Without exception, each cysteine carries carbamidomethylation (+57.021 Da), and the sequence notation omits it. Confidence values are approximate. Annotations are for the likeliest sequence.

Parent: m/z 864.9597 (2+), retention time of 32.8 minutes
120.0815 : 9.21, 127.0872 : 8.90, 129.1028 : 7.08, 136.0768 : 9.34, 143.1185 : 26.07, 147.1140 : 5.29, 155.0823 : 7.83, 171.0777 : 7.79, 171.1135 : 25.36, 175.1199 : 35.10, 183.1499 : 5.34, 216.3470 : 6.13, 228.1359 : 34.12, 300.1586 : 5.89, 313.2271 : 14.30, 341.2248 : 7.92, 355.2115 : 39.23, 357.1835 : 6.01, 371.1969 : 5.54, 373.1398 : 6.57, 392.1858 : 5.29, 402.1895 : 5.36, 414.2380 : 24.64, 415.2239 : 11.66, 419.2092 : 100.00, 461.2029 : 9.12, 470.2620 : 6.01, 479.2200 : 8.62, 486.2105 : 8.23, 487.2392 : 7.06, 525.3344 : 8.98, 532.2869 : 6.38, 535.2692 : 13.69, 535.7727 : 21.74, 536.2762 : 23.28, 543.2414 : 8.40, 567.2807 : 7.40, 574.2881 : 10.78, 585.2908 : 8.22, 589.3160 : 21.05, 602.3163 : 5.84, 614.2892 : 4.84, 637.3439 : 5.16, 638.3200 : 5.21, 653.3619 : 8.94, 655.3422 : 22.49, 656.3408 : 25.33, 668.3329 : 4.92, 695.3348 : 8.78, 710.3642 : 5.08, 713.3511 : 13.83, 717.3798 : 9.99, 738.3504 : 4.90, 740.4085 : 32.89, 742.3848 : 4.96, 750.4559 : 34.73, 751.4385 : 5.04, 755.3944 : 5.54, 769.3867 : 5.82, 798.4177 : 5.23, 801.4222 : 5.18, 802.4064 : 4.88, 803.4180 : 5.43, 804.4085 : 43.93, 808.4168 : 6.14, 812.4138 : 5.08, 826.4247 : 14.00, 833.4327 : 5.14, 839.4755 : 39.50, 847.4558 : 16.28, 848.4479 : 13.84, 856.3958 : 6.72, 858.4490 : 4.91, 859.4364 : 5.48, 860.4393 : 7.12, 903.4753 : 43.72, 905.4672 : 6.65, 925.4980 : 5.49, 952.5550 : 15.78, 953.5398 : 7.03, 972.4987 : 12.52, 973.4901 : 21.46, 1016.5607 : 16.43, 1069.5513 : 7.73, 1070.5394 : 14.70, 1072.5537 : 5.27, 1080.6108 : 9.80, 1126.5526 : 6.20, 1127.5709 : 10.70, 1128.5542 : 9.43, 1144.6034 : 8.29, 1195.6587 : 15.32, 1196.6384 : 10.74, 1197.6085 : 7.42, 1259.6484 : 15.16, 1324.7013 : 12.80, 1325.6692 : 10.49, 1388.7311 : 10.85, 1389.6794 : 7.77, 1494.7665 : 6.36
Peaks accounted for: y3 at 419.2092, y7 at 804.4085, y8 at 903.4753, y8-CH4SO at 839.4755, y3-CH4SO at 355.2115, y1 at 175.1199, b3 at 228.1359, y7-CH4SO at 740.4085, a2 at 143.1185, b2 at 171.1135, y5 at 589.3160, y9 at 1016.5607, y11 at 1259.6484, b7 at 713.3511, y6 at 717.3798, b7-H2O at 695.3348, b6 at 585.2908, b12 at 1197.6085, b6-H2O at 567.2807, int. EDQ at 373.1398, b8-H2O at 808.4168, b5 at 470.2620, int. GLE at 300.1586, b9 at 925.4980, y13-H2O(2+) at 742.3848
Candidates, best first:
- AVGLEDQIVSQGIPM[Oxidation]R, confident
PTMs: oxidation on M15 | Formula: C73H125N21O25S | Monoisotopic mass: 1727.8876 Da | Share of listed intensity explained: 44% | Backbone bonds with an ion: 12 of 15 | From protein: Kynurenine 3-monooxygenase (KMO, O15229) | Position in protein: 68-83 | Organism: Homo sapiens | Measured neutral mass: 1727.905 Da

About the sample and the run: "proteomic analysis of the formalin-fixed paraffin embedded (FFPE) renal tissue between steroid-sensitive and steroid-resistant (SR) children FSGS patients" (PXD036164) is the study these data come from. In terms of species, the sample is from Homo sapiens. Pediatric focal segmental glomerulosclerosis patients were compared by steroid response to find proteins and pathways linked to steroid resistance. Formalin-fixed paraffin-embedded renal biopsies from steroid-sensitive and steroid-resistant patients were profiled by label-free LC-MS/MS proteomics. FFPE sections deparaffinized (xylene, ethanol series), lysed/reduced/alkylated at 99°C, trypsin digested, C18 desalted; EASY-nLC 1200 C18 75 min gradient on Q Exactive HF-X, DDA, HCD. Digestion was done with trypsin. Fragment ions were generated by HCD.